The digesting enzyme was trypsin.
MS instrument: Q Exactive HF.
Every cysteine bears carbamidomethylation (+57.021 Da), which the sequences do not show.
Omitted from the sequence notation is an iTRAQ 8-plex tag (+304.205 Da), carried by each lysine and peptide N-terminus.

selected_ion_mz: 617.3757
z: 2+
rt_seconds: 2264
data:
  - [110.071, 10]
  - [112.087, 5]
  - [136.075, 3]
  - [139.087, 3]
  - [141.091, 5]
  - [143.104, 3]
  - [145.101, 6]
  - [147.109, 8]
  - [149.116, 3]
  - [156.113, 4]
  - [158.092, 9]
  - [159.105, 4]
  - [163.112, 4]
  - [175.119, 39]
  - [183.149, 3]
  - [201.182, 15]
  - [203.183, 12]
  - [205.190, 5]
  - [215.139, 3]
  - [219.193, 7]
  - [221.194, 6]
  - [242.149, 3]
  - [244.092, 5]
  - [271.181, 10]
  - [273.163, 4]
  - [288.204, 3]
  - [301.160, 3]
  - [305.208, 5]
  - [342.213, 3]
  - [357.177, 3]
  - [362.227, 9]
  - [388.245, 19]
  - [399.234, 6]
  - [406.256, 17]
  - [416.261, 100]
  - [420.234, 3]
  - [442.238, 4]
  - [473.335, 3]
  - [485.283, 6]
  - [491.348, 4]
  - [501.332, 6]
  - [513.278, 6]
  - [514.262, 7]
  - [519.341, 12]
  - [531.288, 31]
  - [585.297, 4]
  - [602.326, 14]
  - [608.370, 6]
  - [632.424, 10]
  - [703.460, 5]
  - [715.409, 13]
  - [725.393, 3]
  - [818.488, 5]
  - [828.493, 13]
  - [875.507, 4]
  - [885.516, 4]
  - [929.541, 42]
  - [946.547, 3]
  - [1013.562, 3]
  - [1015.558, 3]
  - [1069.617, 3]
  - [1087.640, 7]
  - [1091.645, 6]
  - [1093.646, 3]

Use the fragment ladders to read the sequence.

The neutral mass of the precursor (m/z 617.3757, 2+) is 1232.737 Da.

y-ion ladder, read starting at the C-terminus, from H2O plus a proton (19.018):
y1 175.119: +156.101 = R
y2 288.204: +113.085 = L/I
y? 416.261: +128.057 = a gap that could be Q, or A + G
y? 531.288: +115.027 = maybe D
y? 602.326: +71.038 = A
y? 715.409: +113.083 = L/I
y? 828.493: +113.084 = L/I
Final y -> MH+: 405.25 = T with the terminal +304.21

b series, read from the N-terminus, starting from a proton (1.007):
b1 406.256: +405.249 = T with the terminal +304.21
b2 519.341: +113.085 = L/I
b3 632.424: +113.083 = L/I
b4 703.460: +71.036 = A
b5 818.488: +115.028 = maybe D
b6 875.507: +57.019 = G
b7 946.547: +71.040 = A
Taking water and the last b ion from MH+ leaves 269.19 = a gap that could be L/I + R

Reading, N- to C-terminus: TLLA<gap 115.028>GALR (unresolved stretches are given as masses). Read L as L or I.

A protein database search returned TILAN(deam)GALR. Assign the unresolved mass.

115.028 Da is N(deam), whose residues add up to 115.027.
Its calculated mass is 1232.740 Da, and the precursor gives 1232.737.

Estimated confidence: very strong, 99%
Fragment ions: immonium R-17 = 112.09 | y1-17 = 158.09 | y1 = 175.12 | int(GAL) = 242.15 | int(AN(deam)G) = 244.09 | y2-17 = 271.18 | y2 = 288.20 | y3-17 = 342.21 | int(LAN(deam)G) = 357.18 | y4-17 = 399.23 | b1 = 406.26 | y4 = 416.26 | a2 = 491.35 | b2-18 = 501.33 | y5-17 = 514.26 | b2 = 519.34 | y5 = 531.29 | y6-17 = 585.30 | y6 = 602.33 | p-18^2 = 608.37 | b3 = 632.42 | b4 = 703.46 | y7 = 715.41 | b5 = 818.49 | y8 = 828.49 | b6 = 875.51 | b7 = 946.55